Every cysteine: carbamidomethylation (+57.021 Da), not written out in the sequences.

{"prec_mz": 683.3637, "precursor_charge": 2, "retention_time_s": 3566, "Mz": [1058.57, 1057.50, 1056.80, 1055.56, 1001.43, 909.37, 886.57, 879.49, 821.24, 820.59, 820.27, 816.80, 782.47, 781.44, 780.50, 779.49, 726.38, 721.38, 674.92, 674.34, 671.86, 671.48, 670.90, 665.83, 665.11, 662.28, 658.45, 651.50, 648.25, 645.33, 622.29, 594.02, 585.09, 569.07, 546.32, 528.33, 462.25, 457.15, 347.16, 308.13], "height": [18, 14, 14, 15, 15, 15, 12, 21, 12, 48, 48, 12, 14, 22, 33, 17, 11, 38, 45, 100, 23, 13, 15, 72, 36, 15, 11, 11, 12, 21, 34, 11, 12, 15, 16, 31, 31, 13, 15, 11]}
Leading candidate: ALFTIVVCGTER
Chance of being right: 0.90
Calculated mass: 1364.7122 Da
Precursor mass error: +0.5 ppm
Bond coverage: 4 of 11
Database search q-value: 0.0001
Observed mass: 1364.713 Da
Order not fixed by the main ion series: A1-I5, G9-R12
What each peak is: 462.25 is y4 | 528.33 is b5-H2O | 546.32 is b5 | 622.29 is y5 | 645.33 is b6 | 674.34 is prec-H2O 2+ | 721.38 is y6 | 726.38 is b7-H2O | 820.27 is y7 | 886.57 is b8-H2O

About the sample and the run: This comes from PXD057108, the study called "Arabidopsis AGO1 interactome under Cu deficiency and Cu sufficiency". This one is from Arabidopsis thaliana. Conditions of this sample: strain: Col-0; material: seedlings; time: 12 days growth; extract: Strep-Tactin affinity purification of TST-AGO1 complexes. Proteins were digested with trypsin. Instrument and fragmentation method: Orbitrap Fusion, CID. Low-resolution MS/MS; allow 0.5 m/z on fragment masses.